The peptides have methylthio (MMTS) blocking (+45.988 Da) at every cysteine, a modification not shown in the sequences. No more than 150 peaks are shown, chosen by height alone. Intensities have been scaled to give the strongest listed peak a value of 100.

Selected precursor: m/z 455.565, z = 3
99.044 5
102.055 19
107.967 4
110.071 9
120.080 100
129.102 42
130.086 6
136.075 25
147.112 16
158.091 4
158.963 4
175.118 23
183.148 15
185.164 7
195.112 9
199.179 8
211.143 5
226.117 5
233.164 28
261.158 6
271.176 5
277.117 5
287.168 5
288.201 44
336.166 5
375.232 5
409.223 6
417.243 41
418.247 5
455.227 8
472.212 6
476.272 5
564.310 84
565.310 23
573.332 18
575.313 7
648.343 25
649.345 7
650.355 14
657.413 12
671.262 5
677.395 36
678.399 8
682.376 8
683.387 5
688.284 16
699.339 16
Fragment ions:
y1	175.118
y2	288.201
y3	417.243
y4	564.310
y5	677.395
b4	472.212
b6	688.284
y1-17	158.091
y2-17	271.176
b2-17	226.117
b6-17	671.262
internal LF-28	233.164
internal LF	261.158
internal FE	277.117
E immonium	102.055
F immonium	120.080
y3 isotope	418.247
y4 isotope	565.310
y5 isotope	678.399
Possible peptides:
1. NKNDSELFELR | 98%
Modifications: none | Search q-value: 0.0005 | Protein match: Flavin carrier protein 2 (FLC2, P39719) | Protein's organism: Saccharomyces cerevisiae | Stretches of unproven order: N1-D4, S5-E6

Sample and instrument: Source organism: Saccharomyces cerevisiae. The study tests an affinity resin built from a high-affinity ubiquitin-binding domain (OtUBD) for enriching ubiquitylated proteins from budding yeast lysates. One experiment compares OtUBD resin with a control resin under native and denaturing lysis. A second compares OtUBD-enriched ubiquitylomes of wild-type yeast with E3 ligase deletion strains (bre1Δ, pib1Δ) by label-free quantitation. Recorded for this sample: material: whole cell lysate, affinity pulldown eluate; medium: YPD; time: mid-exponential phase. Protease: trypsin. The instrument was Q Exactive.